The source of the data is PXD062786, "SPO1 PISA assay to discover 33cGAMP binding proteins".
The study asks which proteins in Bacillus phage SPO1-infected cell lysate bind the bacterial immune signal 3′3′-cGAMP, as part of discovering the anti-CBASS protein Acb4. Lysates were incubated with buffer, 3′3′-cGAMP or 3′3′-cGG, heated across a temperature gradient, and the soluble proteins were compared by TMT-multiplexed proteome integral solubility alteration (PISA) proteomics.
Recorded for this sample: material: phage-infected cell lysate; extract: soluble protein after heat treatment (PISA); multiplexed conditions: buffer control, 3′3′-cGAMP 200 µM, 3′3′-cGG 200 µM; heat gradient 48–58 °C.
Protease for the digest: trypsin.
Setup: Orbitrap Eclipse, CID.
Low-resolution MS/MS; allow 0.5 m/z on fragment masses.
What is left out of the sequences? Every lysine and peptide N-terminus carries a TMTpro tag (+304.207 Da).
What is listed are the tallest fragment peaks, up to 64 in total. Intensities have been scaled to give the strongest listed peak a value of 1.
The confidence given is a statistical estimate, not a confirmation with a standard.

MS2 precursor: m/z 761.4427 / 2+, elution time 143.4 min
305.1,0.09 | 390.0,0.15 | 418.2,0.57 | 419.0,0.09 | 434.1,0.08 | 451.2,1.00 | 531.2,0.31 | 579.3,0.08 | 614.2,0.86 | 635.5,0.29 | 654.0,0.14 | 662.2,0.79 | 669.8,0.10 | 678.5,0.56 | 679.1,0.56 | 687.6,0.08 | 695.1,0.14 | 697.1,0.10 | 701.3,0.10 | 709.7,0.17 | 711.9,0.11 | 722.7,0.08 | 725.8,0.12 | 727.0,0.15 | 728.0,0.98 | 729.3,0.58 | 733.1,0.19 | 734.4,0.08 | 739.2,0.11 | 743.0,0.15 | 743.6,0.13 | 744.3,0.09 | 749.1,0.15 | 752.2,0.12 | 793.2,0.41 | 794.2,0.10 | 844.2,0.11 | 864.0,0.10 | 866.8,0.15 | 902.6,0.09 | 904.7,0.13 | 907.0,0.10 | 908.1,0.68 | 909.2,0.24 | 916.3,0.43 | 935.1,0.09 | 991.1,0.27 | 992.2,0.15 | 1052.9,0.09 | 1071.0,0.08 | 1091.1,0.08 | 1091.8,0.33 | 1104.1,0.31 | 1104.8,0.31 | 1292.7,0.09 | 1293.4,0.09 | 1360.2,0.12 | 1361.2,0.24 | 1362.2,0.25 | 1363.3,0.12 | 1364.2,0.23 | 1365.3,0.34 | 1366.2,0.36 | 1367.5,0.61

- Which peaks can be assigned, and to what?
  * 451.2 = y1
* 614.2 = y2
* 729.3 = y3
* 844.2 = y4
* 418.2 = b1
* 531.2 = b2
* 678.5 = b3
* 793.2 = b4
* 390.0 = a1
* 752.2 = parent-H2O²⁺
* 419.0 = b1 iso1
* 794.2 = b4 iso1

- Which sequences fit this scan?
  IIFDDYK
Assignment confidence: very strong
Alternatives: none in contention